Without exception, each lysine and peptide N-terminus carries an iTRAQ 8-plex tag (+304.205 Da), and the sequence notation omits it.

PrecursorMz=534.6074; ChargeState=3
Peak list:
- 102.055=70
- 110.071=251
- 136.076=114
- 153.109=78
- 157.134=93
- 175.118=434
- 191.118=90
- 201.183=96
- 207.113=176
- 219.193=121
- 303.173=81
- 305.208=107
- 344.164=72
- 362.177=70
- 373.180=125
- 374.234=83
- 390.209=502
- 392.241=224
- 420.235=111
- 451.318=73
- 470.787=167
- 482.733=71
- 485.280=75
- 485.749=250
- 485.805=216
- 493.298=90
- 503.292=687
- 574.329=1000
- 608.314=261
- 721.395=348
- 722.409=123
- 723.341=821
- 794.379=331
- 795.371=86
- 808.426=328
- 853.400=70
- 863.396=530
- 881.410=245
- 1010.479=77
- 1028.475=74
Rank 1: STDDASFALSQR
ID confidence: high, 99%
Modifications: only the fixed ones
Molecular formula: C60[13C]7H108N19[15N]O25
Calculated monoisotopic mass: 1600.8000 Da
Precursor mass error: +0.3 ppm
Matched intensity: 72%
Bonds covered: 11 of 11
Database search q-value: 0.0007
Protein match: oligopeptidase A (PTTT1_LOCUS2344, A0A8J9RZ95)
Residues: 130-141
Peaks accounted for: y5 574.33, b4 723.34, y4 503.29, b6-18 863.40, y3 390.21, y1 175.12, y6 721.40, b5 794.38, y7 808.43, b3 608.31, b6 881.41, b1 392.24, y3-17 373.18, tag ion 305.21, b2 493.30, y2 303.17, b7-18 1010.48, y4-18 485.28, b7 1028.48

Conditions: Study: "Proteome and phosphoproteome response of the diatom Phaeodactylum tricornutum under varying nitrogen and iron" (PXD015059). The analysed material came from Phaeodactylum tricornutum. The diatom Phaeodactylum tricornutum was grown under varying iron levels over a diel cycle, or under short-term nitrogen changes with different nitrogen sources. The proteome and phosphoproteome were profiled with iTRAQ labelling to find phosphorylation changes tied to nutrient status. Sample details: material: cells. The proteins underwent trypsin digestion. MS instrument: LTQ Orbitrap Velos.